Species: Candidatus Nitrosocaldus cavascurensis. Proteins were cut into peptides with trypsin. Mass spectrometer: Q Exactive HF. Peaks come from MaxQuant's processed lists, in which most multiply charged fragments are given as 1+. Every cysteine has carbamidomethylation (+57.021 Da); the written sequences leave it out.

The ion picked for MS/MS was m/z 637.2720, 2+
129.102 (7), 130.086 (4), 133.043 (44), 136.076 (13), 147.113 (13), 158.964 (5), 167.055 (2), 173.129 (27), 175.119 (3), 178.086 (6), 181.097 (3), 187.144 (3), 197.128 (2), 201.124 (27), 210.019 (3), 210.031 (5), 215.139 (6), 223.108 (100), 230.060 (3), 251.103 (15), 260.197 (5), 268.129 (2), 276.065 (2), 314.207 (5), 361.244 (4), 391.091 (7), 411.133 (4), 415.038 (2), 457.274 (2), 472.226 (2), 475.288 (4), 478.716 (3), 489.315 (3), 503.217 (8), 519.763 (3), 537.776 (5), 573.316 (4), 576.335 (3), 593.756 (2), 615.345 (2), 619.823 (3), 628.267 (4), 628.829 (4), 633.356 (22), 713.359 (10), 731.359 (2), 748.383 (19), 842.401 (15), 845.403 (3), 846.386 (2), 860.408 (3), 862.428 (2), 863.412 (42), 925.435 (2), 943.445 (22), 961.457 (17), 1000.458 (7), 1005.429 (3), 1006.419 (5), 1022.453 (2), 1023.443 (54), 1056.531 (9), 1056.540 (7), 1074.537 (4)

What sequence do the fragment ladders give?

The precursor ion at m/z 637.2720 carries charge 2+, so its neutral mass is 1272.529 Da.

Reading the y ions from the C-terminus, with water plus a proton (19.018) as the start:
y1 147.113: +128.095 = K
y2 260.197: +113.084 = L/I
y3 361.244: +101.047 = T
y4 475.288: +114.044 = N
y5 576.335: +101.047 = T
y6 633.356: +57.021 = G
y7 748.383: +115.027 = D
y8 863.412: +115.029 = a gap consistent with D
y9 1023.443: +160.031 = C(+57.02)
From the final y ion to the whole peptide (MH+): 250.09 = possibly S + Y (order not shown)

b ladder, starting at 1.007 for a proton, read from the N-terminus:
b2 251.103: +250.096 = possibly S + Y (order not shown)
b3 411.133: +160.030 = C(+57.02)

These steps get as far as {250.096}C{115.029}DGTNTLK, leaving the gaps open. I and L are not distinguished.

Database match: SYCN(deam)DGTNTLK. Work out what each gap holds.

- SY: calculated 250.095, observed 250.096
- N(deam): calculated 115.027, observed 115.029
The whole peptide comes to 1272.529 Da, against 1272.529 measured.

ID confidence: confident, 99%
Fragment annotation: 147.113 [y1+], 260.197 [y2+], 361.244 [y3+], 475.288 [y4+], 576.335 [y5+], 633.356 [y6+], 748.383 [y7+], 863.412 [y8+], 1023.443 [y9+], 593.756 [y10++], 251.103 [b2+], 411.133 [b3+], 129.102 [y1-H2O+], 130.086 [y1-NH3+], 457.274 [y4-H2O+], 615.345 [y6-H2O+], 731.359 [y7-NH3+], 845.403 [y8-H2O+], 846.386 [y8-NH3+], 1005.429 [y9-H2O+], 1006.419 [y9-NH3+], 503.217 [y9-H2O++], 223.108 [a2+], 628.267 [precursor-H2O++], 187.144 [int TL-CO], 197.128 [int TL-H2O], 215.139 [int TL], 276.065 [int CN(deam)], 391.091 [int CN(deam)D], 133.043 [C(cam) immonium], 136.076 [Y immonium]